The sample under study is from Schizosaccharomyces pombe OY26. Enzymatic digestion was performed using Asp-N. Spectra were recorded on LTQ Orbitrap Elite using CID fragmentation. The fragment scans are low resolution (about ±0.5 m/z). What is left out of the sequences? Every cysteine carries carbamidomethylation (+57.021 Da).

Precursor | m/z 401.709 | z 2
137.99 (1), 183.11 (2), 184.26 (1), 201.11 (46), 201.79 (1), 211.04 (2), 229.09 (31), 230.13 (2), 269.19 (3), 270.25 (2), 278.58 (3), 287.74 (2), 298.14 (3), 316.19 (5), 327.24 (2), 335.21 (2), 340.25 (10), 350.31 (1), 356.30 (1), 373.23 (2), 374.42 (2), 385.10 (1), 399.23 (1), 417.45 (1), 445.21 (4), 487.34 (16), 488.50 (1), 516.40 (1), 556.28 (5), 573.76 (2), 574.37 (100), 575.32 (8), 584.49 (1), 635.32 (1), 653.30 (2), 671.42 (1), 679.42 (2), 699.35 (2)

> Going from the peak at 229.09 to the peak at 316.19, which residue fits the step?
The match is serine (S): gap 87.10, residue mass 87.03.

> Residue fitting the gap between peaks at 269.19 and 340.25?
The interval measures 71.06 and matches alanine (A), residue mass 71.04.

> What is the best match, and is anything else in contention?
DLSFAHL
Assignment confidence: 0.99

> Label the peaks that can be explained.
201.11 [a2], 229.09 [b2], 269.19 [y2], 278.58 [y5-H2O 2+], 298.14 [b3-H2O], 316.19 [b3], 340.25 [y3], 445.21 [b4-H2O], 487.34 [y4], 488.50 [y4 13C], 556.28 [y5-H2O], 574.37 [y5], 575.32 [y5 13C], 653.30 [b6-H2O]

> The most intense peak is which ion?
That peak, m/z 574.37, is y5: the last 5 residues (SFAHL), charge 1+.